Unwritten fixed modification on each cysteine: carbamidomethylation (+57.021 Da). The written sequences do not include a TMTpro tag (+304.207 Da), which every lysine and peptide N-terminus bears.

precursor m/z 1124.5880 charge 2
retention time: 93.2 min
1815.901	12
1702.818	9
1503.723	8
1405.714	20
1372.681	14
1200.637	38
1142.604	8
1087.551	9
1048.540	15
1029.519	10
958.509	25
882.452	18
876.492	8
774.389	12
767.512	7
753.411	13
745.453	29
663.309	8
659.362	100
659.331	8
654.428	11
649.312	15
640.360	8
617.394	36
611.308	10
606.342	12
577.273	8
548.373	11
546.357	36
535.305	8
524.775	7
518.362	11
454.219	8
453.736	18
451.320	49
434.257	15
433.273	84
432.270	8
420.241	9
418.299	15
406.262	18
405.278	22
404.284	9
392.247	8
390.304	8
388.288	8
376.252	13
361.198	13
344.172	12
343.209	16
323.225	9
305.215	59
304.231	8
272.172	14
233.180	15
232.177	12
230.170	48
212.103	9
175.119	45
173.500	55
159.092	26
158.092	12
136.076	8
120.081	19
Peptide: QLAQMGDLEAIDVAQWR (99%)
Modifications: only the fixed ones; Calculated mass: 2247.1642 Da; Precursor error: -1.2 ppm; Share of listed intensity explained: 52%; Cleavages seen: 12 of 16; From protein: ADP-ribosylhydrolase ARH1 (Adprh, Q02589); Organism: Rattus norvegicus; Observed mass: 2247.161 Da; Residues the ladder does not order: G6-D7, A10-I11, V13-Q15
Interpreted peaks:
1815.901	12 y16
1702.818	9 y15
1503.723	8 y13
1405.714	20 none
1372.681	14 y12
1200.637	38 y10
1142.604	8 none
1087.551	9 y9
1048.540	15 b7
1029.519	10 none
958.509	25 y8
882.452	18 none
876.492	8 b5
774.389	12 y6
767.512	7 none
753.411	13 none
745.453	29 b4
663.309	8 none
659.362	100 y5
659.331	8 none
654.428	11 none
649.312	15 none
640.360	8 none
617.394	36 b3
611.308	10 none
606.342	12 none
577.273	8 none
548.373	11 none
546.357	36 b2
535.305	8 none
524.775	7 none
518.362	11 a2
454.219	8 none
453.736	18 none
451.320	49 none
434.257	15 none
433.273	84 b1
432.270	8 none
420.241	9 none
418.299	15 none
406.262	18 none
405.278	22 a1
404.284	9 none
392.247	8 none
390.304	8 none
388.288	8 none
376.252	13 none
361.198	13 y2
344.172	12 y2-NH3
343.209	16 none
323.225	9 none
305.215	59 intact tag
304.231	8 none
272.172	14 none
233.180	15 none
232.177	12 none
230.170	48 none
212.103	9 none
175.119	45 y1
173.500	55 none
159.092	26 imm W
158.092	12 y1-NH3
136.076	8 none
120.081	19 none

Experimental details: The specimen is from Rattus norvegicus. Recorded for this sample: material: whole brain. The digest was prepared with trypsin. Peptides were fragmented with HCD and the spectra were recorded on Orbitrap Fusion.